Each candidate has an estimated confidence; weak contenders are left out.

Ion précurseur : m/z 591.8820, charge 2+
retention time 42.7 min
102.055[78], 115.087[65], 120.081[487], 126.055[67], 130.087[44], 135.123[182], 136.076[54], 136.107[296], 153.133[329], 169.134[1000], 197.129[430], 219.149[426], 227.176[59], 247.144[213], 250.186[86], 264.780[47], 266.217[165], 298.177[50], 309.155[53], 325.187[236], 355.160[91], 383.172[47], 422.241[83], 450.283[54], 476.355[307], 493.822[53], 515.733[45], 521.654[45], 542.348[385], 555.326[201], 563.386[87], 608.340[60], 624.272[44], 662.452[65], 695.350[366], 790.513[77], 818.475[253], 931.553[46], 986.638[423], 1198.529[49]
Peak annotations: y1 +K[Label:13C(6)] (153.133), y2 +I (266.217), y4 +PL (476.355), y5 +S (563.386), y6 +V (662.452), y7 +Q (790.513), y9 +PV (986.638), y9++ (493.822), y10++ +P (542.348), b2 +VP (197.129), y1-H2O (135.123), y1-NH3 (136.107), a2 (169.134), internal-LI (227.176), internal-SPL (298.177), internal-PVQ (325.187), internal-PPVQ (422.241), internal-PPVQVS (608.340)
Putative peptide: VPPVQVSPLIK[Label:13C(6)]
Certainty: 99%
Modifications: a heavy SILAC label on K11
Chemical formula: C50[13C]6H97N13O14
Mass error: +1.3 ppm
Backbone bonds with an ion: 8 of 10
Source protein: ATP synthase F(0) complex subunit e, mitochondrial (Atp5me, Q06185)
Residues whose order the peaks leave open: P3-V4, P8-L9

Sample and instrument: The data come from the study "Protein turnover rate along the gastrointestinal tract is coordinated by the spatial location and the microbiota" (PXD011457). The sample was taken from Mus musculus. Sample details: treatment: germ-free. Protease for the digest: trypsin. Fragmentation: HCD.